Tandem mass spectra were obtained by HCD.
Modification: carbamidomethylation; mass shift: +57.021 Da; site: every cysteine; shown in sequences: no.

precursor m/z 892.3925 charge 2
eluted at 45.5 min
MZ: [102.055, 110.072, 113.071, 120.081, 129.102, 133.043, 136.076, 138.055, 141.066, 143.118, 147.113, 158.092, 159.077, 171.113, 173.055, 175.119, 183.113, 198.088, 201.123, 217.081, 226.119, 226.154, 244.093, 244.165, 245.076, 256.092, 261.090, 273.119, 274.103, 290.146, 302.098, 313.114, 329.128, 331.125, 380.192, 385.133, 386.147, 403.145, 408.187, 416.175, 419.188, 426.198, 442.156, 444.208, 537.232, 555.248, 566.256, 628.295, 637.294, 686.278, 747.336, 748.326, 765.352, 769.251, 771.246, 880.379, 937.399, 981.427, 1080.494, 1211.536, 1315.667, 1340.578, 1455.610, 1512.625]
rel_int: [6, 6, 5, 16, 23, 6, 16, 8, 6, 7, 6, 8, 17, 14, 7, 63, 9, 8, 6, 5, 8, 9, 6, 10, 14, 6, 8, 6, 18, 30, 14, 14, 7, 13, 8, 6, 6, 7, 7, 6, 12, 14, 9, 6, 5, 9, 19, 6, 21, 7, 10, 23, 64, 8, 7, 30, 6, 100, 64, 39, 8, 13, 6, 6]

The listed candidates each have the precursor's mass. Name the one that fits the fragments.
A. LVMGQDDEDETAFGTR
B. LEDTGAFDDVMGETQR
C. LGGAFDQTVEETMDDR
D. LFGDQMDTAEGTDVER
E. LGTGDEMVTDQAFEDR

(E)

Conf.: confident, 99%
Peak labels: 981.43 y8, 765.35 y6, 1080.49 y9, 175.12 y1, 1211.54 y10, 880.38 y7, 290.15 y2, 748.33 y6-NH3, 637.29 y5, 566.26 y4, 274.10 internal TGD, 159.08 internal GT, 120.08 Imm-F, 426.20 b5-H2O, 302.10 internal GDE, 245.08 internal DE, 171.11 b2, 331.13 internal GTGD, 1340.58 y11, 419.19 y3, 747.34 y6-H2O, 244.17 a3, 183.11 internal VT-H2O, 261.09 internal EM, 158.09 y1-NH3, 173.06 internal GD, 403.15 internal TGDE, 143.12 a2, 686.28 b7-H2O, 1512.63 y13, 1455.61 y12, 273.12 y2-NH3, 141.07 internal GT-H2O, 201.12 internal VT, 256.09 internal TGD-H2O, 444.21 b5, 416.18 internal TDQA, 102.06 Imm-E, 244.09 internal DQ, 217.08 internal TD